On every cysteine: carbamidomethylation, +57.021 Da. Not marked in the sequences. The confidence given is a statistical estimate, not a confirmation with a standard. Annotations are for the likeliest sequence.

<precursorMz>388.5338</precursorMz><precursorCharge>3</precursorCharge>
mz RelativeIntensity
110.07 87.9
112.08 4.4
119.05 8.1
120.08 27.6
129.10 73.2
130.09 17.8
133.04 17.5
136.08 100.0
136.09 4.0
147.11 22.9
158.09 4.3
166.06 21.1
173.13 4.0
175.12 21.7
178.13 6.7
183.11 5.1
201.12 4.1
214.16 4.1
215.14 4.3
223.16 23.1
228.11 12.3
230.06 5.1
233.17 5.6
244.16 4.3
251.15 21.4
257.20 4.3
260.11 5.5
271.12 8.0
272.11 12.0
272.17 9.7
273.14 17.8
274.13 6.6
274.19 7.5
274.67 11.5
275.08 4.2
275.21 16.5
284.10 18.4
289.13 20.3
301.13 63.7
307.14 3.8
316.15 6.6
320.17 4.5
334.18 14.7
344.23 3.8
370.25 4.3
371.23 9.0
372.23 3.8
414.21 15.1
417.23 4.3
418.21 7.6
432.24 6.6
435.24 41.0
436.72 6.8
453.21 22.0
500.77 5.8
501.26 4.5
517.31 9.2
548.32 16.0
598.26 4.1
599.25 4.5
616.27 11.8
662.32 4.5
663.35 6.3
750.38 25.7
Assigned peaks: 136.08 is imm(Y), 110.07 is imm(H), 129.10 is y1-H2O+, 301.13 is b2+, 435.24 is y3+, 750.38 is y6+, 223.16 is internal HL-CO, 147.11 is y1+, 453.21 is internal HLSD, 251.15 is internal HL, 289.13 is internal CK, 130.09 is y1-NH3+, 273.14 is a2+, 133.04 is imm(C(cam)), 275.21 is y2+, 548.32 is y4+, 414.21 is b3+, 334.18 is y8+++, 616.27 is b5+, 274.67 is y4++, 418.21 is y3-NH3+, 316.15 is internal LSD, 432.24 is y7++, 663.35 is y5+, 500.77 is y8++, 183.11 is internal LS-H2O, 417.23 is y3-H2O+, 257.20 is y2-H2O+, 598.26 is b5-H2O+, 201.12 is internal LS, 173.13 is internal LS-CO
ID: YHLSDLCKK
Match confidence: confident, 99%
Mods: only the fixed ones
Molecular formula: C51H82N14O15S
Calculated mass: 1162.5805 Da
Intensity explained: 73%
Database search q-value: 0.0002
Taxon: Homo sapiens
Observed mass: 1162.580 Da
Termini: one end was not made by the enzyme

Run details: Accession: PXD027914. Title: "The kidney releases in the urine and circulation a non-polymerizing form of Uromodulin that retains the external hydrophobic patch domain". The analysed material came from Homo sapiens. Sample details: material: urine; method: Orbitrap Exploris 480, FAIMS 3 compensation voltages, 180 min gradient. The peptides result from digestion with trypsin. Fragmentation used: HCD.